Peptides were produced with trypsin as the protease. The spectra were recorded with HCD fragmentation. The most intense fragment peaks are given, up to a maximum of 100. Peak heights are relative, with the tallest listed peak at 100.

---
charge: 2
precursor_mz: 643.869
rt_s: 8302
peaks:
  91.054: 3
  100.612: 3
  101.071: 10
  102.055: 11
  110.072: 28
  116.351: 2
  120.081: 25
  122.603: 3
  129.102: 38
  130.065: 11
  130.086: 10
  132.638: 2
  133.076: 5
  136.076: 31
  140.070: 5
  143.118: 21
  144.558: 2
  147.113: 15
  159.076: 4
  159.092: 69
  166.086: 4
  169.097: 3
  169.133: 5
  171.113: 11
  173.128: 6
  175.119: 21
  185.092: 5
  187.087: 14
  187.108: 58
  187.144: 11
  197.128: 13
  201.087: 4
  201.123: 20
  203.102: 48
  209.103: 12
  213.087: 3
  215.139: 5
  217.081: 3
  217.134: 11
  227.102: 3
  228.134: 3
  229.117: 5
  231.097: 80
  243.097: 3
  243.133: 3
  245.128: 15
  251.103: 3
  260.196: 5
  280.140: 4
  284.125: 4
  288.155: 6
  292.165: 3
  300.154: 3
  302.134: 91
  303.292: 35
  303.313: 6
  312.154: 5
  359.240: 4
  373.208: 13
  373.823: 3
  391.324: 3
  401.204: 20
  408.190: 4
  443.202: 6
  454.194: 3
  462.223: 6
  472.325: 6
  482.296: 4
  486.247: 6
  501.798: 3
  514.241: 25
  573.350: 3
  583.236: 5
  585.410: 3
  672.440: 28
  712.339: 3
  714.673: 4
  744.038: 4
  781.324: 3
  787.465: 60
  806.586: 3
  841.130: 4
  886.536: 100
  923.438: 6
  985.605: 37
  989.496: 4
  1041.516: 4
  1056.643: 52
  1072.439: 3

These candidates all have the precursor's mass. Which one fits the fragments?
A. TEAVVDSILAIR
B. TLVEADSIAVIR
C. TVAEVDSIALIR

A, i.e. TEAVVDSILAIR. Matching b and y ions: 12 for A, 2 for B and 8 for C.

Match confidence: confident, 99%
Explained peaks: {"y1": 175.12, "y3": 359.24, "y4": 472.33, "y5": 585.41, "y6": 672.44, "y7": 787.47, "y8": 886.54, "y9": 985.61, "y10": 1056.64, "b2": 231.10, "b3": 302.13, "b4": 401.20, "b2-H2O": 213.09, "b3-H2O": 284.13, "a2": 203.10, "a4": 373.21, "internal AV-CO": 143.12, "internal AV": 171.11, "internal SI-CO": 173.13, "internal EA": 201.09, "internal SI": 201.12, "internal EAV": 300.15, "immonium E": 102.06}